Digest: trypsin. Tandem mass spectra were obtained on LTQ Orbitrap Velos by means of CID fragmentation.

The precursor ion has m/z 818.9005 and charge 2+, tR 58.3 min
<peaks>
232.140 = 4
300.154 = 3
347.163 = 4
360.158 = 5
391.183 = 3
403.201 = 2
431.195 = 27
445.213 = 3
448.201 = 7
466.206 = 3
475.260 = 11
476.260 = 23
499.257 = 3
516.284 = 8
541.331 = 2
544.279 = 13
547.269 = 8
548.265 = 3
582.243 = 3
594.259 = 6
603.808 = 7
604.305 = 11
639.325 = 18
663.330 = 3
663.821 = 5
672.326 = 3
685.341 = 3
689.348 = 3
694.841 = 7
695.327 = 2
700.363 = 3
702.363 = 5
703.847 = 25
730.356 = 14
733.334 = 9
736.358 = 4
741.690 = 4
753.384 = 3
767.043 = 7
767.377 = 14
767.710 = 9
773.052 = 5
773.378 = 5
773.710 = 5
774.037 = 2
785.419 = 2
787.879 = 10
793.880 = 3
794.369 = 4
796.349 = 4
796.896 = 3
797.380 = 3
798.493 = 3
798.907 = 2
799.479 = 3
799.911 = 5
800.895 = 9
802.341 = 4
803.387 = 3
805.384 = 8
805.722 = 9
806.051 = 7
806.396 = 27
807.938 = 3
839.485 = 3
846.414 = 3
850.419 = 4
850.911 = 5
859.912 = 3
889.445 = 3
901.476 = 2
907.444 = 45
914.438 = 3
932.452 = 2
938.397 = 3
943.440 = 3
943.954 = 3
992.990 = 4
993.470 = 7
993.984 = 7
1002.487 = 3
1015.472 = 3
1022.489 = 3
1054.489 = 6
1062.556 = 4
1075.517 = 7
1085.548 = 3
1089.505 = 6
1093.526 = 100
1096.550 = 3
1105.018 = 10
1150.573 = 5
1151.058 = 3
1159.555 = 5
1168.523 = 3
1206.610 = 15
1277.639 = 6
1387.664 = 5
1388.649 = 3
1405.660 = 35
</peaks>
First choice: MVEAIWTTTEKDGR, probability 99%
Elemental formula: C70H113N19O24S; Monoisotopic mass: 1635.7927 Da; Error: -3.8 ppm; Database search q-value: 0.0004; Observed mass: 1635.786 Da
Ion assignments: 232.140 is y2, 300.154 is int. VEA, 347.163 is y3, 360.158 is b3, 403.201 is a4, 431.195 is b4, 475.260 is y4, 516.284 is a5, 544.279 is b5, 547.269 is y9^2, 603.808 is y10^2, 604.305 is y5, 639.325 is y11^2, 694.841 is y12-H2O^2, 695.327 is y12-NH3^2, 702.363 is a6, 703.847 is y12^2, 730.356 is b6, 753.384 is y13^2, 806.396 is y7, 889.445 is y8-H2O, 907.444 is y8, 914.438 is b8-H2O, 932.452 is b8, 1075.517 is y9-H2O, 1093.526 is y9, 1206.610 is y10, 1277.639 is y11, 1387.664 is b12-H2O, 1388.649 is b12-NH3, 1405.660 is b12